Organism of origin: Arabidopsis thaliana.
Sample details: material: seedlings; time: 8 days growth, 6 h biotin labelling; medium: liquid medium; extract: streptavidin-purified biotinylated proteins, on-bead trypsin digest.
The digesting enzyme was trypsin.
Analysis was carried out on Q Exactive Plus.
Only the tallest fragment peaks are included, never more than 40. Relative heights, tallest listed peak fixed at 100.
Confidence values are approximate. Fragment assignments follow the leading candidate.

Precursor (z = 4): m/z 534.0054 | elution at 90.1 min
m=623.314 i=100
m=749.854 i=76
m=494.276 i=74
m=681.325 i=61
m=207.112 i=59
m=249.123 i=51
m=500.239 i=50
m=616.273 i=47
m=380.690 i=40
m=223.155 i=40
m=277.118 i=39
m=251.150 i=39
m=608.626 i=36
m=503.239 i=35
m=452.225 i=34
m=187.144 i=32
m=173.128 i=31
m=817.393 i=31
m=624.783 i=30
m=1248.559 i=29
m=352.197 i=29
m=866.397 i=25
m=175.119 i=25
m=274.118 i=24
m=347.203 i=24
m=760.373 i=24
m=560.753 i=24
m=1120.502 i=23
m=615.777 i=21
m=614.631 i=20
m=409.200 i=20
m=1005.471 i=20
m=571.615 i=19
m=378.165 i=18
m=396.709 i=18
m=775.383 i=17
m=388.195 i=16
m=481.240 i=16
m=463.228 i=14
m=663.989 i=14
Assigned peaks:
175.119,y1
223.155,int IH-28
249.123,int FE-28
251.150,int IH
274.118,b3-18
277.118,int FE
347.203,y3
352.197,int TIH
378.165,int FET
380.690,y6^2
409.200,y7^2
481.240,int ETIH
494.276,y4
500.239,y13^3
503.239,y9^2
560.753,y10^2
571.615,y15^3
614.631,y16^3
615.777,y11-18^2
616.273,y11-17^2
623.314,y5
624.783,y11^2
681.325,y12^2
749.854,y13^2
760.373,y6
817.393,y7
1005.471,y9
1120.502,y10
1248.559,y11
Suggested sequence: GSFETIHIQDSTGHEFATR - 0.99
Mods: none | Elemental formula: C92H137N27O32 | Explained intensity: 78% | Bond coverage: 13 of 18 | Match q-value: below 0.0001 | Observed mass: 2131.992 Da | Stretches of unproven order: G1-F3, T5-I6, S11-T12, A17-T18